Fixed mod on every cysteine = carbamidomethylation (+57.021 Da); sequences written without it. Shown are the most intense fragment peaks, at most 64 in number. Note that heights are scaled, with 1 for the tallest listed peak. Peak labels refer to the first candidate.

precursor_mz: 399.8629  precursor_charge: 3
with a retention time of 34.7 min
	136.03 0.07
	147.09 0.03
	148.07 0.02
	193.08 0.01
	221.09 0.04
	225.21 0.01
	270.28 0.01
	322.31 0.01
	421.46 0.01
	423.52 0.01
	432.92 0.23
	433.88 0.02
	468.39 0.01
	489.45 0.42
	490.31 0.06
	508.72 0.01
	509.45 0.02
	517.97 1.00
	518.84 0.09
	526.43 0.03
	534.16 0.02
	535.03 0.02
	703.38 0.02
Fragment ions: 147.09 y1 +K | 432.92 y7²⁺ | 489.45 y8²⁺ +I | 517.97 y9²⁺ +G | 221.09 b2 +YG | 526.43 b9²⁺
Rank 1: YGITREESDK
Match probability: 0.99
Modifications: none | Theoretical neutral mass: 1196.5673 Da | Intensity explained: 81% | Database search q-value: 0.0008 | From protein: Beta-ketoadipyl CoA thiolase (B9G79_16285, A0A1Z3NC13) | Residues: 169-178 | Protein's organism: Bdellovibrio bacteriovorus | Precursor neutral mass: 1196.567 Da

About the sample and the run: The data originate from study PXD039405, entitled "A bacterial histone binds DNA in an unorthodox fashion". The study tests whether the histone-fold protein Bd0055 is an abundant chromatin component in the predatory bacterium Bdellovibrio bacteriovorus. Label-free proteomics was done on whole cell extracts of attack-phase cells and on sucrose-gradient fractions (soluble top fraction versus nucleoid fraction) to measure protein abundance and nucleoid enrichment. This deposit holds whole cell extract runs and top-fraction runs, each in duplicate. The sample: organism: Bdellovibrio bacteriovorus; material: cells; extract: sucrose gradient top fraction (soluble cytosolic proteins); method: LTQ Orbitrap Velos, CID, 120 min stepped gradient. Proteolytic enzyme: trypsin. Fragmentation method: CID. Expect fragment mass errors of up to 0.5 m/z.